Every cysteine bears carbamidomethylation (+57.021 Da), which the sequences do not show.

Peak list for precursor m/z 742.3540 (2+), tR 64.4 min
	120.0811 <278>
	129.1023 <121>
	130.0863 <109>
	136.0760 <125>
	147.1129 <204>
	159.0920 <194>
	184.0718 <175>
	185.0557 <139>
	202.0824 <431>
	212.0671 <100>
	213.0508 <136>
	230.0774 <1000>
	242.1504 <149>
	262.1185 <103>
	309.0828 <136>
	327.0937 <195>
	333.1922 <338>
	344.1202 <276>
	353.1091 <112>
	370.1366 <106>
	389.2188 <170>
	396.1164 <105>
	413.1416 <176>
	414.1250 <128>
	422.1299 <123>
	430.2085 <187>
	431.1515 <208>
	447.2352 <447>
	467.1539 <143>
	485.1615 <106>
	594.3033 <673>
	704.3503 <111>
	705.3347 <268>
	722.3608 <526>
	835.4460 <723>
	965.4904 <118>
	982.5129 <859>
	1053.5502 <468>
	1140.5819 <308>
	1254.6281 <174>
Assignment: NDNSAFLQFNWK [99%]
PTMs: none
Elemental formula: C68H94N18O20
Calculated monoisotopic mass: 1482.6892 Da
Error: +2.9 ppm
Share of listed intensity explained: 88%
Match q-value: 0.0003
Measured neutral mass: 1482.693 Da
Specificity: one end was not made by the enzyme
Fragment ions: 147.1129: y1; 333.1922: y2; 447.2352: y3; 594.3033: y4; 722.3608: y5; 835.4460: y6; 982.5129: y7; 1053.5502: y8; 1140.5819: y9; 1254.6281: y10; 230.0774: b2; 344.1202: b3; 431.1515: b4; 129.1023: y1-H2O; 130.0863: y1-NH3; 430.2085: y3-NH3; 705.3347: y5-NH3; 965.4904: y7-NH3; 212.0671: b2-H2O; 213.0508: b2-NH3; 327.0937: b3-NH3; 413.1416: b4-H2O; 414.1250: b4-NH3; 485.1615: b5-NH3; 202.0824: a2; 242.1504: LQ internal; 262.1185: FN internal; 389.2188: FLQ internal; 120.0811: imm. F; 159.0920: imm. W

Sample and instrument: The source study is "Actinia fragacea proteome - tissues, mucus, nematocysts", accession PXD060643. The sample comes from Actinia fragacea. Experimental condition: extract: SDT buffer protein extract, trypsin digest. The sample was digested using trypsin. The measurements used Q Exactive HF as the mass spectrometer and HCD for fragmentation.